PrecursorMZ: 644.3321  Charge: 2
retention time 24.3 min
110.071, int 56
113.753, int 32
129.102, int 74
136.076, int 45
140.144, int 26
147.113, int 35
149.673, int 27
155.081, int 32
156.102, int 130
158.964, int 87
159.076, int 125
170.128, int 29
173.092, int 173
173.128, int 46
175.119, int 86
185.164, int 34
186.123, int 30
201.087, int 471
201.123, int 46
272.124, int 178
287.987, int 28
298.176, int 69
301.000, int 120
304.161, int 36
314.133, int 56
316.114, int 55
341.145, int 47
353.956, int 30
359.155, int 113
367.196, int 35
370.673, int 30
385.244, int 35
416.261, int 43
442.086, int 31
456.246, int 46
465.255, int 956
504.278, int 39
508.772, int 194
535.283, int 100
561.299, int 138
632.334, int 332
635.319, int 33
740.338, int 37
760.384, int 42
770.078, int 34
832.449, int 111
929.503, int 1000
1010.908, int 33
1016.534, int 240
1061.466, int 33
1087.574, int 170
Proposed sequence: AEASPK(lac)AGSLER
Certainty: probable
Competing matches: none in contention
Chemical formula: C53H90N16O21
Calculated monoisotopic mass: 1286.6466 Da
Error: +2.3 ppm
Intensity explained: 79%
Bonds covered: 9 of 11
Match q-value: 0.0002
Protein: Muscle-specific protein 300 kDa (LOC113208293, A0A9C6WVU9)
Location: 2084-2095
Stretches of unproven order: A1-E2, S9-L10
Peak assignments:
* 175.119 = y1
* 304.161 = y2
* 504.278 = y4
* 561.299 = y5
* 632.334 = y6
* 832.449 = y7
* 929.503 = y8
* 465.255 = y8++
* 1016.534 = y9
* 508.772 = y9++
* 1087.574 = y10
* 201.087 = b2
* 272.124 = b3
* 359.155 = b4
* 456.246 = y8-H2O++
* 535.283 = y10-H2O++
* 341.145 = b4-H2O
* 173.092 = a2
* 635.319 = p-H2O++
* 159.076 = internal AS
* 173.128 = internal SL-CO
* 201.123 = internal SL
* 298.176 = internal PK(lac)

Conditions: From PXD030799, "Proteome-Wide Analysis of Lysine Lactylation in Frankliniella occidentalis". The biological source of the sample is Frankliniella sp. BIOUG14947-G11. Experimental condition: material: whole insect; extract: anti-lactyllysine immunoaffinity enrichment. Protein digestion was performed with trypsin. Precursors were fragmented using HCD; instrument: Q Exactive HF.